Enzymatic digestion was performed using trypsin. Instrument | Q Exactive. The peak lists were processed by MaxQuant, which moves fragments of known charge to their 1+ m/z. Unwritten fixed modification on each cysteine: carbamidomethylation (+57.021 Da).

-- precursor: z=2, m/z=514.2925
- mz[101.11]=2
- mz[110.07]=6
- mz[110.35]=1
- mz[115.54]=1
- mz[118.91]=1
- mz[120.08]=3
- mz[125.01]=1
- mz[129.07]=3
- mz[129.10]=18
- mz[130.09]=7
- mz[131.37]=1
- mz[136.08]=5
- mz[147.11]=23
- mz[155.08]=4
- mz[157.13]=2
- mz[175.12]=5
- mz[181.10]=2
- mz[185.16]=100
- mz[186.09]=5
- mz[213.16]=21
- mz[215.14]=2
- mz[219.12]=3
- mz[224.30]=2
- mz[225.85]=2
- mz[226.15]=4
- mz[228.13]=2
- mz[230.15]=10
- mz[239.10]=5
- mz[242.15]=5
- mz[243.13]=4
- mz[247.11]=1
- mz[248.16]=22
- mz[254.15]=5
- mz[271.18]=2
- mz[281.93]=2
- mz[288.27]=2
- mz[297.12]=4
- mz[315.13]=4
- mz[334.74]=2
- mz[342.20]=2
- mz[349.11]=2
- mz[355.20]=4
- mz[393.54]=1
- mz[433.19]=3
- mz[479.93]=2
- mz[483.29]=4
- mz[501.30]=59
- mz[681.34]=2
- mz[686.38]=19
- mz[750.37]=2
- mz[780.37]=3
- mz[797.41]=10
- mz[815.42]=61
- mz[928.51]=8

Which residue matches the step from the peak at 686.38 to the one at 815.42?
Difference 129.04, in line with glutamate (E) (residue mass 129.04).

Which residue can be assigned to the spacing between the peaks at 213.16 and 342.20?
The spacing of 129.04 matches glutamate (E), whose residue mass is 129.04.

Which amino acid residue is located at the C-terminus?
Lysine, written K.

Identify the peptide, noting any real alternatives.
VIEGQPGVTK - almost certain, 99%

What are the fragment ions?
- a2+, 185.16
- y8+, 815.42
- y5+, 501.30
- y1+, 147.11
- y2+, 248.16
- b2+, 213.16
- y7+, 686.38
- y1-H2O+, 129.10
- y2-H2O+, 230.15
- y8-H2O+, 797.41
- y9+, 928.51
- y1-NH3+, 130.09
- internal GQ, 186.09
- internal PGV, 254.15
- y5-H2O++, 242.15
- internal EGQ-H2O, 297.12
- internal PG, 155.08
- internal PGVT, 355.20
- y5-H2O+, 483.29
- internal EGQ, 315.13
- internal IE, 243.13
- imm K, 101.11
- internal IE-CO, 215.14
- b3+, 342.20

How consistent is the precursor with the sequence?
With a calculated m/z of 514.2928, the error comes to -0.5 ppm.

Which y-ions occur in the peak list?
y1, y2, y5, y7, y8 and y9.

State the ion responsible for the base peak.
m/z 185.16: a2+, the first 2 residues (VI), charge 1+, minus CO.